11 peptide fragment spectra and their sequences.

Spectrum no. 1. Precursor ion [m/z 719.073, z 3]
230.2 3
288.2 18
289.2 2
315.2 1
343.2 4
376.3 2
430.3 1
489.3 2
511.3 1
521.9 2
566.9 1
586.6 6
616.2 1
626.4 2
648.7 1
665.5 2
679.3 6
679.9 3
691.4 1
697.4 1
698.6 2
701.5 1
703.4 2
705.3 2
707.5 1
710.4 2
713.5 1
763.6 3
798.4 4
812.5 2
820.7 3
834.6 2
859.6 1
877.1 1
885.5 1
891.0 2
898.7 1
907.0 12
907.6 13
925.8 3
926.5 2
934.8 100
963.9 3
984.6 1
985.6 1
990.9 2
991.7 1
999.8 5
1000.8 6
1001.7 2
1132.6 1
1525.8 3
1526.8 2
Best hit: (tmt)-LPMNK(tmt)EWPANLDLR (confidence 0.99)
Mods: a TMT 6/10/11-plex tag on the N-terminus and a TMT 6/10/11-plex tag on K5
Backbone bonds with an ion: 6 of 13
Protein: Carbamoyl-phosphate synthase [ammonia], mitochondrial (Cps1, P07756)
Observed mass: 2154.197 Da
Peaks accounted for: y2 = 288.2, b1 = 343.2, b6^2 = 586.6, b7^2 = 679.3, b9^2 = 763.6, y7 = 798.4, b10^2 = 820.7, y13^2 = 907.0, b12-H2O^2 = 925.8, b12^2 = 934.8, b9 = 1525.8, b9 isotope = 1526.8

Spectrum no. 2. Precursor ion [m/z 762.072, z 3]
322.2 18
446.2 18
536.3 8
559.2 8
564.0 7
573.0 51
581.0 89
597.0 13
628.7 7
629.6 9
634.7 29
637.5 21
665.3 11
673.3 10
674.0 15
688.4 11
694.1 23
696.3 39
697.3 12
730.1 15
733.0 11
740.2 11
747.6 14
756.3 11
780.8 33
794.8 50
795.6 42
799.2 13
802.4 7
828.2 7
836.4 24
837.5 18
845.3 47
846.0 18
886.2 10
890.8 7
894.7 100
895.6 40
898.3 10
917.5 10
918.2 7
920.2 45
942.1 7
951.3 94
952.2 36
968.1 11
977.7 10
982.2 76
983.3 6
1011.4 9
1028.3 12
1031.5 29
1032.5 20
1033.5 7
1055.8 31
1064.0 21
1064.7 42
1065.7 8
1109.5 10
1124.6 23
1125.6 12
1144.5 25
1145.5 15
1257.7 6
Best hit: (tmt)-TDLEK(tmt)DIISDTSGEFR (confidence 0.99)
Mods: a TMT 6/10/11-plex tag on the N-terminus and a TMT 6/10/11-plex tag on K5
Backbone bonds with an ion: 12 of 15
Protein: Annexin A2 (Anxa2, Q07936)
Observed mass: 2283.194 Da
Peaks accounted for: y2 = 322.2, b2 = 446.2, b3 = 559.2, b6^2 = 581.0, b7^2 = 637.5, b4 = 688.4, b8^2 = 694.1, y6 = 696.3, y6 isotope = 697.3, parent-H2O^3 = 756.3, b10^2 = 794.8, y12^2 = 799.2, b11^2 = 845.3, y8 = 898.3, b13^2 = 917.5, y14^2 = 920.2, y15^2 = 977.7, b14^2 = 982.2, y9 = 1011.4, b15^2 = 1055.8, y10 = 1124.6, y10 isotope = 1125.6

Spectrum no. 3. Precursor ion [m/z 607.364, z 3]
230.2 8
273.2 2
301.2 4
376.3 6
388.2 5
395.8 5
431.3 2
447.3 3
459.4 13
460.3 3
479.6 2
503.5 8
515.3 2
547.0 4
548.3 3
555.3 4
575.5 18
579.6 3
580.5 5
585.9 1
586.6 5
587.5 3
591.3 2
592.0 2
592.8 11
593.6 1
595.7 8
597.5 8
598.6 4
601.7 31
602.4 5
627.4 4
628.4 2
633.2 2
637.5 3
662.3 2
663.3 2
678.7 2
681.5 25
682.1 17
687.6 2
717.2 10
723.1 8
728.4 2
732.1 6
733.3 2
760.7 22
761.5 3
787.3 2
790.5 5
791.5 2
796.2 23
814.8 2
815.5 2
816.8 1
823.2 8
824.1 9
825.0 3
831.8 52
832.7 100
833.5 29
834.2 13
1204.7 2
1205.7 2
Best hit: (tmt)-ASAPATSSQGK(tmt)K(tmt) (confidence 0.99)
Mods: a TMT 6/10/11-plex tag on the N-terminus, a TMT 6/10/11-plex tag on K11 and a TMT 6/10/11-plex tag on K12
Backbone bonds with an ion: 9 of 11
Observed mass: 1819.070 Da
Peaks accounted for: b3^2 = 230.2, b1 = 301.2, y1 = 376.3, b2 = 388.2, y3^2 = 395.8, a3 = 431.3, b3 = 459.4, b3 isotope = 460.3, y5^2 = 503.5, y6^2 = 547.0, y7^2 = 597.5, parent-H2O^3 = 601.7, b5 = 627.4, b5 isotope = 628.4, y8^2 = 633.2, y9^2 = 681.5, y10^2 = 717.2, b11^2 = 723.1, b6 = 728.4, y11^2 = 760.7, y3 = 790.5, y3 isotope = 791.5, b7 = 815.5

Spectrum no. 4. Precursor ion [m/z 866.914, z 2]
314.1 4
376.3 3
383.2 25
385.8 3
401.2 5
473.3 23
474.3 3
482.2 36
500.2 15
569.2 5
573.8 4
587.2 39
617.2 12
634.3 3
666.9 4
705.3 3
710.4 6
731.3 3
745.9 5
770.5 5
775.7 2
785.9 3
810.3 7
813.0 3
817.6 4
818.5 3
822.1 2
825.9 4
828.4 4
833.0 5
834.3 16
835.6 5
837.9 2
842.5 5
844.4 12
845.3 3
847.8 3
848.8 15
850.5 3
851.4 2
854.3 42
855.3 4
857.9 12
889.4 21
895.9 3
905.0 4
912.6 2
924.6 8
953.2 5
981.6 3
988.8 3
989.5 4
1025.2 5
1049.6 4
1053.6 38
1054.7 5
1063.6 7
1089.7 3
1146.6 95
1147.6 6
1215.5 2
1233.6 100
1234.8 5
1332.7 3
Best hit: (ac)-AEASVSPC(cam)PSAEEK(tmt) (confidence 0.99)
Mods: acetylation on the N-terminus, carbamidomethylation on C8 and a TMT 6/10/11-plex tag on K14
Backbone bonds with an ion: 10 of 13
Protein: Tumor protein p53-inducible protein 11 (Tp53i11, A6HNI4)
Observed mass: 1731.813 Da
Peaks accounted for: b3 = 314.1, y1 = 376.3, b4-H2O = 383.2, b4 = 401.2, b5-H2O = 482.2, b5 = 500.2, b6-H2O = 569.2, y8^2 = 573.8, b6 = 587.2, y9^2 or y3-NH3 = 617.2, y3 = 634.3, y10^2 = 666.9, y4 = 705.3, y11^2 = 710.4, y12^2 = 745.9, b8 = 844.4, b8 isotope = 845.3, parent-H2O^2 = 857.9, y6 = 889.4, y7 = 1049.6, y8 = 1146.6, y8 isotope = 1147.6, y9-H2O = 1215.5, y9 = 1233.6, y9 isotope = 1234.8, y10 = 1332.7

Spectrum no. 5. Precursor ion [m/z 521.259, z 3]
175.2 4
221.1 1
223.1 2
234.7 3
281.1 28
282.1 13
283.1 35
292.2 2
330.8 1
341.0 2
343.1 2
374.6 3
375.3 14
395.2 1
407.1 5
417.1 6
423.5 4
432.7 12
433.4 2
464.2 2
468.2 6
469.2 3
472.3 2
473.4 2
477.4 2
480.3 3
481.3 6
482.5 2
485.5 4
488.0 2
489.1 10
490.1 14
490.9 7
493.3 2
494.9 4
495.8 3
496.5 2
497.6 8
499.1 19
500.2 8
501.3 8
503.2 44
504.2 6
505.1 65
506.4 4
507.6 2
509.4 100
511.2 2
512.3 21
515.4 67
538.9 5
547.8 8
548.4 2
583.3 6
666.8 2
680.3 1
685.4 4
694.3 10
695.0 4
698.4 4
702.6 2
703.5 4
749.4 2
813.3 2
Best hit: (tmt)-TRFDDDDHRR (confidence 0.99)
Mods: a TMT 6/10/11-plex tag on the N-terminus
Backbone bonds with an ion: 5 of 9
Observed mass: 1560.755 Da
Peaks accounted for: y1 = 175.2, y3^2 = 234.7, b4^2 = 375.3, y6^2 = 407.1, b5^2 = 432.7, y3 = 468.2, b6^2 = 490.1, parent-H2O^3 = 515.4, b7^2 = 547.8, y4 = 583.3, b9^2 = 694.3, y5 = 698.4, b4 = 749.4, y6 = 813.3

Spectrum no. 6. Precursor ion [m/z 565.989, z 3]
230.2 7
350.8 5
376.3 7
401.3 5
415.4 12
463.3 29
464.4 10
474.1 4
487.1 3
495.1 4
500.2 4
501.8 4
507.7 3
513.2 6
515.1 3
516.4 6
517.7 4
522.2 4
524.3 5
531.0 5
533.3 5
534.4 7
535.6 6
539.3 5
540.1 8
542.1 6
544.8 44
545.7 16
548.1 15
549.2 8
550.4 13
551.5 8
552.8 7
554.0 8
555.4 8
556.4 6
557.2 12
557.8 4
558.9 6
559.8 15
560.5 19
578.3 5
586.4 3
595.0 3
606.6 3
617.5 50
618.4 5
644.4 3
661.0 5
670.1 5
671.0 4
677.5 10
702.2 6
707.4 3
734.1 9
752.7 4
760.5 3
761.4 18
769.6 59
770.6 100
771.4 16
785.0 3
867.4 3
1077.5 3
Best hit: (tmt)-LK(tmt)EC(cam)EDSK(tmt) (confidence 0.99)
Mods: a TMT 6/10/11-plex tag on the N-terminus, a TMT 6/10/11-plex tag on K2, carbamidomethylation on C4 and a TMT 6/10/11-plex tag on K8
Backbone bonds with an ion: 6 of 7
Protein: Olfactomedin 4 (Olfm4, D3ZMI6)
Observed mass: 1694.945 Da
Peaks accounted for: y1 = 376.3, b3^2 = 415.4, y2 = 463.3, y2 isotope = 464.4, b5^2 = 559.8, y3 = 578.3, b6^2 = 617.5, b7^2 = 661.0, y7^2 = 677.5, y4 = 707.4, y5 = 867.4

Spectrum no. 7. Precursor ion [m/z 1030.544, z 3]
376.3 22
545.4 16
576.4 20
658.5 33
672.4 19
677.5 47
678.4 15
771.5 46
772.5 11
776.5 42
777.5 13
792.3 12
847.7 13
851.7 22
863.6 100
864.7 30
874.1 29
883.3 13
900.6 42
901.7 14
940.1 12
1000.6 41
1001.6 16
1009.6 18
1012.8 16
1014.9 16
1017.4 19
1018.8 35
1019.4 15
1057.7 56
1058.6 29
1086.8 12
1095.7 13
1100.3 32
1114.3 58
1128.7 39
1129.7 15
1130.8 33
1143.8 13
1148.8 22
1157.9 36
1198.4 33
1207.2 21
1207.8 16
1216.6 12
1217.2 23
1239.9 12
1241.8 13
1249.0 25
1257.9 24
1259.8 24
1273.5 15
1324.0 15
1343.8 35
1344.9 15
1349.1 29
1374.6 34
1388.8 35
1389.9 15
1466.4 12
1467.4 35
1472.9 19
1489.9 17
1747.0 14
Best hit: (tmt)-LTTIIEETEETQESQAGHSVTSLK(tmt) (confidence 0.99)
Mods: a TMT 6/10/11-plex tag on the N-terminus and a TMT 6/10/11-plex tag on K24
Backbone bonds with an ion: 20 of 23
Protein: Epiplakin 1 (Eppk1, A0A8I6AHY5)
Observed mass: 3088.610 Da
Peaks accounted for: y1 = 376.3, b3 = 545.4, y3 = 576.4, b4 = 658.5, y11^2 = 672.4, y4 = 677.5, y4 isotope = 678.4, b5 = 771.5, b5 isotope = 772.5, y5 = 776.5, y5 isotope = 777.5, y14^2 = 851.7, y6 = 863.6, y6 isotope = 864.7, b13^2 = 874.1, b6 = 900.6, b6 isotope = 901.7, y7 = 1000.6, y7 isotope = 1001.6, b16^2 = 1017.4, y8 = 1057.7, y8 isotope = 1058.6, y18-H2O^2 = 1086.8, y18^2 = 1095.7, b18^2 = 1114.3, y9 = 1128.7, y9 isotope = 1129.7, b8 = 1130.8, b19-H2O^2 = 1148.8, b19^2 = 1157.9, b20^2 = 1207.2, y20^2 = 1216.6, b9-H2O = 1241.8, b21^2 = 1257.9, b9 = 1259.8, y21^2 = 1273.5, y22^2 = 1324.0, y11 = 1343.8, y11 isotope = 1344.9, y23^2 = 1374.6, b10 = 1388.8, b10 isotope = 1389.9, y12 = 1472.9, b11 = 1489.9, b13 = 1747.0

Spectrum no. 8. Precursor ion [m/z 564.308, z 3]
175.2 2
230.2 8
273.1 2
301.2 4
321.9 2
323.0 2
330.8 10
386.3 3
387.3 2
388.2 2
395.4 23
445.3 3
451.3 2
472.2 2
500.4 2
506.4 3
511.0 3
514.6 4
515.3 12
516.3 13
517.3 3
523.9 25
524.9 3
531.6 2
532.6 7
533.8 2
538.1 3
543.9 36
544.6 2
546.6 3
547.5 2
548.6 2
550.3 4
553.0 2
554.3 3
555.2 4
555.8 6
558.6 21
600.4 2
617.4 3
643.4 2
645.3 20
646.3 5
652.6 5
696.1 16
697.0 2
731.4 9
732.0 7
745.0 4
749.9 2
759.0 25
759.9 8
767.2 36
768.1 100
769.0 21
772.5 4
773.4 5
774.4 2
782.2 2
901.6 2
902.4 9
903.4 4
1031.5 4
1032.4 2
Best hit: (tmt)-ASGAEQEEQK(tmt)R (confidence 0.99)
Mods: a TMT 6/10/11-plex tag on the N-terminus and a TMT 6/10/11-plex tag on K10
Backbone bonds with an ion: 8 of 10
Protein: GTPase IMAP family member 4 (Gimap4, Q8K3K9)
Observed mass: 1689.902 Da
Peaks accounted for: y1 = 175.2, b1 = 301.2, y3^2 = 330.8, b2 = 388.2, y4^2 = 395.4, b3 = 445.3, y2-NH3 or y6-NH3^2 = 515.3, b4 or b8^2 = 516.3, y6^2 = 523.9, parent-H2O^3 = 558.6, b5 = 645.3, b5 isotope = 646.3, y9^2 = 652.6, y10^2 = 696.1, b10^2 = 759.0, y4-NH3 = 772.5, b6 = 773.4, b6 isotope = 774.4, b7 = 902.4, b7 isotope = 903.4, b8 = 1031.5, b8 isotope = 1032.4

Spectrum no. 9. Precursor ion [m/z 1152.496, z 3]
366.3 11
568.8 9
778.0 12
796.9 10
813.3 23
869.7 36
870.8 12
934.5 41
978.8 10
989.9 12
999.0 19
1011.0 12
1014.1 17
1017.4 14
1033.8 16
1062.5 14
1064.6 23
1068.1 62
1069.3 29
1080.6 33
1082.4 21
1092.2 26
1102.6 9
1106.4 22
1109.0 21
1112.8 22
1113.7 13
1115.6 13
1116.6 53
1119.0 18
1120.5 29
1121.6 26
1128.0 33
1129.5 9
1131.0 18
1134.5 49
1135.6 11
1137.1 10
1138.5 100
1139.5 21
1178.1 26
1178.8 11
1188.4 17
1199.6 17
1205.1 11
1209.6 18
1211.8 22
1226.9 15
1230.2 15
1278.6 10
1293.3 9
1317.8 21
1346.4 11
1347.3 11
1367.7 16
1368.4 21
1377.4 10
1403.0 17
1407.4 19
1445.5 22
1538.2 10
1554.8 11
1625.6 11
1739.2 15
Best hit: (tmt)-VYDYYETDEFAIEEYSAPFSSDSEQGNA (confidence 0.90)
Mods: a TMT 6/10/11-plex tag on the N-terminus
Backbone bonds with an ion: 10 of 27
Observed mass: 3454.466 Da
Peaks accounted for: b13^2 = 934.5, b14-H2O^2 = 989.9, b14^2 = 999.0, b6 = 1062.5, b15^2 = 1080.6, y11-H2O = 1120.5, y11-H2O isotope = 1121.6, y11 = 1138.5, y11 isotope = 1139.5, y12 = 1209.6, b8 = 1278.6, b9 = 1407.4, b10 = 1554.8, b11 = 1625.6

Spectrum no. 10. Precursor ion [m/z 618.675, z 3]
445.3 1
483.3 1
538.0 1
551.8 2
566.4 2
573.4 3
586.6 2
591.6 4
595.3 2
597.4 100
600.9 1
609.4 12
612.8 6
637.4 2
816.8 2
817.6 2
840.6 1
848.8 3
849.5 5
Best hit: (tmt)-K(tmt)YSQHDM(ox)NK(tmt) (confidence 0.90)
Mods: a TMT 6/10/11-plex tag on the N-terminus, a TMT 6/10/11-plex tag on K1, oxidation on M7 and a TMT 6/10/11-plex tag on K9
Backbone bonds with an ion: 2 of 8
Protein: Annexin A1 (Anxa1, P07150)
Observed mass: 1853.003 Da
Peaks accounted for: b5^2 = 551.8, b6^2 = 609.4, parent-H2O^3 = 612.8, y3 = 637.4

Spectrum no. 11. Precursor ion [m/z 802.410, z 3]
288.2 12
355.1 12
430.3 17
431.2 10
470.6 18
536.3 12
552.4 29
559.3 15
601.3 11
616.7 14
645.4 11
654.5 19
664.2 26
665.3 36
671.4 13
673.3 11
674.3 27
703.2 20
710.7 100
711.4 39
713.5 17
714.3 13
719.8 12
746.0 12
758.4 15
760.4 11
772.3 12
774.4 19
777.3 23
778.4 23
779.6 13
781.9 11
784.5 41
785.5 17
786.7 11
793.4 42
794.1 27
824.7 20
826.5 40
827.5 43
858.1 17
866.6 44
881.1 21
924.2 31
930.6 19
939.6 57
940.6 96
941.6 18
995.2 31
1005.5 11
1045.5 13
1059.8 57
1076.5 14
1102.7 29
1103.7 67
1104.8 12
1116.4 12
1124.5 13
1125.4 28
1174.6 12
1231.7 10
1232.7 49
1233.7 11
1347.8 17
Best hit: (tmt)-SIEDRIQEEASC(cam)LVEELR (confidence 0.99)
Mods: a TMT 6/10/11-plex tag on the N-terminus and carbamidomethylation on C12
Backbone bonds with an ion: 12 of 17
Observed mass: 2404.208 Da
Peaks accounted for: y2 = 288.2, b2 = 430.3, b7^2 = 536.3, b3 = 559.3, y5 = 645.4, b9^2 = 665.3, b4 = 674.3, y6 = 758.4, b12^2 = 824.7, y14^2 = 866.6, b13^2 = 881.1, y15^2 = 924.2, b14^2 = 930.6, b15^2 = 995.2, y8 = 1005.5, b16^2 = 1059.8, y9 = 1076.5, b17^2 = 1116.4

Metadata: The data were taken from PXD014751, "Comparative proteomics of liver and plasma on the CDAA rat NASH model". The sample derives from Rattus norvegicus. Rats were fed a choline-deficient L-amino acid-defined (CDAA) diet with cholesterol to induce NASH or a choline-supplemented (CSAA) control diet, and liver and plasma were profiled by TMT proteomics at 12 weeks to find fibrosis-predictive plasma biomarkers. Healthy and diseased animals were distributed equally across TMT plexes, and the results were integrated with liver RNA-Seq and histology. Proteins were subjected to digestion with trypsin. The instrument was Orbitrap Fusion Lumos, and the fragmentation method was CID. Fragment m/z values are accurate only to about 0.5.